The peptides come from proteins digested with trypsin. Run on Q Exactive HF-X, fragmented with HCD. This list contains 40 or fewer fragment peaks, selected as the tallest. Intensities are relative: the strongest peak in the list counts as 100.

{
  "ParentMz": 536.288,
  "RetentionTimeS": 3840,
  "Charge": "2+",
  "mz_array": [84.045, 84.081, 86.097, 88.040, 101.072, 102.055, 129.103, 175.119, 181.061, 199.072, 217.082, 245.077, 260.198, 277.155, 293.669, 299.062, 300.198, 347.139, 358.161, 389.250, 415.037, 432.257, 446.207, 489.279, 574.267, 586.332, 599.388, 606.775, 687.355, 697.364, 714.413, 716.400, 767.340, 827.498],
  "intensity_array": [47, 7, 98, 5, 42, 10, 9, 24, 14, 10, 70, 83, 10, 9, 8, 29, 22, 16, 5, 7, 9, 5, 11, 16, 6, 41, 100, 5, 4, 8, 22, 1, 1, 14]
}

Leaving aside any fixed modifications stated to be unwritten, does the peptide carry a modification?
No, none to report.

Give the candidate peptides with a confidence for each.
DELDPLLTR
Confidence: 0.99

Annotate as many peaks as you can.
175.119: y1+; 389.250: y3+; 599.388: y5+; 300.198: y5++; 714.413: y6+; 827.498: y7+; 245.077: b2+; 358.161: b3+; 88.040: a1+; 217.082: a2+; 84.045: immonium E-H2O; 86.097: immonium L/I; 102.055: immonium E

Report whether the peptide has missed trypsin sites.
No.

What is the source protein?
Pre-mRNA-splicing factor CWC22 homolog (Cwc22, Q8C5N3), residues 118 to 126; number of other genes with the same peptide: 3.

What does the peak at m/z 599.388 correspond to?
The ion y5+ accounts for m/z 599.388: the last 5 residues (PLLTR), charge 1+.

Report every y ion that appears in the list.
y1, y3, y5, y6 and y7.